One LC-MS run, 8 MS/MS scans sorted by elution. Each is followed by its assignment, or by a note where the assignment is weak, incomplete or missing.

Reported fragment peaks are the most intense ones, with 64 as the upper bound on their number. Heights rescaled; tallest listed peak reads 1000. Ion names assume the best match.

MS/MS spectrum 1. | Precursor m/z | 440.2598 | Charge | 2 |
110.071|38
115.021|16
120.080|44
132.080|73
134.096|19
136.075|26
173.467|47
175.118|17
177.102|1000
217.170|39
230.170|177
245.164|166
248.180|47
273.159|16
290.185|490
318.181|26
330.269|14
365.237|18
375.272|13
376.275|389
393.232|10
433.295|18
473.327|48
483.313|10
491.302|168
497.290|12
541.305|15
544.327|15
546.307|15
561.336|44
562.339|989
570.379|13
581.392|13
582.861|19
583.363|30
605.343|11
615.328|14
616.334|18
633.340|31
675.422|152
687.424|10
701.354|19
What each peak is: nothing assigned
Rank 1: unidentified

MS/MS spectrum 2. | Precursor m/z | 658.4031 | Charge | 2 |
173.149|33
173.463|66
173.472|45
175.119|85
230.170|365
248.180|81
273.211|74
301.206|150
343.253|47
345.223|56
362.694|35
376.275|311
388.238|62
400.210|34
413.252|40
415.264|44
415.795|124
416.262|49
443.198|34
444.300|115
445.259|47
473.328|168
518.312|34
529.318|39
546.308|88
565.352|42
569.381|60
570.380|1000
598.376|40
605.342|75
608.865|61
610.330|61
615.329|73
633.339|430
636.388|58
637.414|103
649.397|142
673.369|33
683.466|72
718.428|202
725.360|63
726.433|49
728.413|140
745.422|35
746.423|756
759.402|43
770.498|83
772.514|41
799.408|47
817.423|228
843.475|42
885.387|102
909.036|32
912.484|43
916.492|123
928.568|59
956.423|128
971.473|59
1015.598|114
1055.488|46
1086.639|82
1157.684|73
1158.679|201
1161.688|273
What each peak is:
m/z 230.17: cleaved tag
m/z 273.21: a1
m/z 301.21: b1
m/z 376.28: y1
m/z 473.33: y2
m/z 518.31: a4
m/z 546.31: b4
m/z 570.38: y3
m/z 649.40: parent-H2O(2+)
m/z 718.43: a6
m/z 728.41: b6-H2O
m/z 746.42: b6
m/z 770.50: y5
m/z 843.48: b7
m/z 1015.60: y8
Rank 1: (+229.16)-AASSVTPPK(+229.16)
Confidence in the match: toss-up
Runners-up: (+229.16)-ASASVTPPK(+229.16) - long shot
The peaks leave doubt about the order of one residue pair.

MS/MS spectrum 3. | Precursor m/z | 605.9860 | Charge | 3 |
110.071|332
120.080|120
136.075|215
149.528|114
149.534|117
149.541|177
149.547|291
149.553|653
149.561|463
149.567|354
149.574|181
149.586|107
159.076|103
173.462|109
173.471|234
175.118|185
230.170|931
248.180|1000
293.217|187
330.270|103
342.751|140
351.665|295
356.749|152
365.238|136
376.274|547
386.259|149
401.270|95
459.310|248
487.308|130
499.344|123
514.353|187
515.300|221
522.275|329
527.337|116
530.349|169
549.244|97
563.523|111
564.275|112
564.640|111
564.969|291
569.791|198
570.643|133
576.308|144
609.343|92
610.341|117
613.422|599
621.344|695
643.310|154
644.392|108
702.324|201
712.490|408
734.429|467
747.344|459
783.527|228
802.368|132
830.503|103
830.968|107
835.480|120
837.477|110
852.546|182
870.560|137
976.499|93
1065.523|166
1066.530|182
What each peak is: nothing assigned
Rank 1: no confident match

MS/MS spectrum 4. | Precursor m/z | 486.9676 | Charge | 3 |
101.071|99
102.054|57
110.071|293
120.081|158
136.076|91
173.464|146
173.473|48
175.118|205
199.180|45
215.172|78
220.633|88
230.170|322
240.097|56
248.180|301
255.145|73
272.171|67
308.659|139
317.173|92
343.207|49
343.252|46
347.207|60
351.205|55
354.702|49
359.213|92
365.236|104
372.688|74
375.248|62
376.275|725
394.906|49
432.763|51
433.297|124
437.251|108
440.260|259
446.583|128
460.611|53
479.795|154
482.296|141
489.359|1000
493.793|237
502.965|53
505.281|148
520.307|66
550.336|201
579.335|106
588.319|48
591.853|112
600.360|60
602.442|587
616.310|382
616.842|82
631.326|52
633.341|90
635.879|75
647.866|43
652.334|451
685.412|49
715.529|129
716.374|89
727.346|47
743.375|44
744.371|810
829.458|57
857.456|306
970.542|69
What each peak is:
m/z 101.07: imm(Q)
m/z 102.05: imm(E)
m/z 230.17: cleaved tag
m/z 359.21: b1
m/z 376.28: y1
m/z 489.36: y2
m/z 588.32: a3
m/z 602.44: y3
m/z 616.31: b3
m/z 715.53: y4
m/z 716.37: a4
m/z 727.35: b4-NH3
m/z 744.37: b4
m/z 829.46: a5
m/z 857.46: b5
m/z 970.54: b6
Rank 1: (+229.16)-EEQQLLLK(+229.16)
Confidence in the match: very likely
Bond coverage: 6 of 7; Residues the ladder does not order: E2-Q3

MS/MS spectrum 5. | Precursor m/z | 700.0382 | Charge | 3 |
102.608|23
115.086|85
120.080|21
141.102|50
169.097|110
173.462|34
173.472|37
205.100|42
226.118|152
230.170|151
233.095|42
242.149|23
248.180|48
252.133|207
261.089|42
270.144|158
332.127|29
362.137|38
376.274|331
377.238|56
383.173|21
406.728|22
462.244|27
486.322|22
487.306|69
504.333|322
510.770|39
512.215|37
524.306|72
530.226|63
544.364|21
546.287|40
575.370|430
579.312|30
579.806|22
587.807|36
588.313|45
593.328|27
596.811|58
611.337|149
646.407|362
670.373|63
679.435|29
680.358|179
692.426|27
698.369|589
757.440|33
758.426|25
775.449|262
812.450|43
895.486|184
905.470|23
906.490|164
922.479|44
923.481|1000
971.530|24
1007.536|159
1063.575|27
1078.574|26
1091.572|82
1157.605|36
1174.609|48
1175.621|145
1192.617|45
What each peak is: nothing assigned
Rank 1: unknown

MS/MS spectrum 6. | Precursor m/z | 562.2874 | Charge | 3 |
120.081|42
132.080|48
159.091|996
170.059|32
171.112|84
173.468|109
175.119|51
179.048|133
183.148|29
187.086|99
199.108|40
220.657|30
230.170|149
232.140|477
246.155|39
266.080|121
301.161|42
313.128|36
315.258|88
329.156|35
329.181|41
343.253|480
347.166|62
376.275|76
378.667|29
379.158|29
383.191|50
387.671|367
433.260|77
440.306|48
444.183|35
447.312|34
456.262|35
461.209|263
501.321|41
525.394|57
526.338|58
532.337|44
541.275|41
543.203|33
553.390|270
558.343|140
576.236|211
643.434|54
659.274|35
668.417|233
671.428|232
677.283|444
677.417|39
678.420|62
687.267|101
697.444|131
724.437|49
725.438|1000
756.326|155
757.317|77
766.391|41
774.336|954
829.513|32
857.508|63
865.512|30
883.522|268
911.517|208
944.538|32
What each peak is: nothing assigned
Rank 1: unassigned

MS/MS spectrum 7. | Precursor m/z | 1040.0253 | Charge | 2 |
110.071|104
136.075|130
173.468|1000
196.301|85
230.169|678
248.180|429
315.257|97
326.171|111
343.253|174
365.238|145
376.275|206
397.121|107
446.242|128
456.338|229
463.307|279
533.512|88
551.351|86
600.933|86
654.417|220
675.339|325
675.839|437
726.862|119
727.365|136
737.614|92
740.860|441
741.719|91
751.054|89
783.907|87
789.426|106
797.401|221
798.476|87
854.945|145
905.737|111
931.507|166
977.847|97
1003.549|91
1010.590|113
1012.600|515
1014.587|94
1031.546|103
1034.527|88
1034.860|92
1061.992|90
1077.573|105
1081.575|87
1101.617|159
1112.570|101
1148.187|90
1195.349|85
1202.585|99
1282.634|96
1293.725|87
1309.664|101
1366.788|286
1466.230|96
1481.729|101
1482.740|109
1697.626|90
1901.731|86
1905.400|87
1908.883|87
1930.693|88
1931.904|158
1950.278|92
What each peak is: nothing assigned
Rank 1: unassigned

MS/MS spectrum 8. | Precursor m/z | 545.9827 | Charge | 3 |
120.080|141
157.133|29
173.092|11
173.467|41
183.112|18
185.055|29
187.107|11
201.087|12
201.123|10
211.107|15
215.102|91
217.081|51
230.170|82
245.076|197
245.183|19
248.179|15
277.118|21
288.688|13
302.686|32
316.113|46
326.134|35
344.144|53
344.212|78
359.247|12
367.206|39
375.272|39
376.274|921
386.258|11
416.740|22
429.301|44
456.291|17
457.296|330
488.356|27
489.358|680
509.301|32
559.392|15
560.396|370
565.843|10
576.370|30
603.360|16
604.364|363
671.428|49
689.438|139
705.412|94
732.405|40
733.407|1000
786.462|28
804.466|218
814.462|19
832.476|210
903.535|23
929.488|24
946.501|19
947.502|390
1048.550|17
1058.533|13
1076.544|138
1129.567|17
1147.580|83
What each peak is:
m/z 120.08: imm(F)
m/z 173.09: internal EA-CO
m/z 187.11: internal VD-CO
m/z 201.09: internal EA
m/z 215.10: internal VD
m/z 217.08: internal DE-CO
m/z 230.17: cleaved tag
m/z 245.08: internal DE
m/z 245.18: y2(2+)
m/z 277.12: internal FE
m/z 316.11: internal DEA
m/z 326.13: internal EVD-H2O
m/z 344.14: internal EVD
m/z 344.21: b1
m/z 359.25: y1-NH3
m/z 376.27: y1
m/z 429.30: a2
m/z 457.30: b2
m/z 489.36: y2
m/z 560.40: y3
m/z 576.37: a3
m/z 604.36: b3
m/z 671.43: y4-H2O
m/z 689.44: y4
m/z 705.41: a4
m/z 733.41: b4
m/z 786.46: y5-H2O
m/z 804.47: y5
m/z 814.46: b5-H2O
m/z 832.48: b5
m/z 903.54: y6
m/z 929.49: b6-H2O
m/z 947.50: b6
m/z 1048.55: a7
m/z 1058.53: b7-H2O
m/z 1076.54: b7
m/z 1129.57: b8-H2O
m/z 1147.58: b8
Rank 1: (+229.16)-NLFEVDEAIK(+229.16)
Confidence in the match: near certain
Bond coverage: 9 of 9; Residues the ladder does not order: none

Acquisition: The biological source of the sample is Thermochaetoides thermophila. Experimental condition: strain: CGMCC 3.17990; material: mycelium; medium: CCM medium; time: 3 days growth; temperature: 30, 50 and 55 °C mixed in one TMT set; fraction: 13. The digest was prepared with trypsin. Which instrument and fragmentation? Q Exactive Plus and HCD.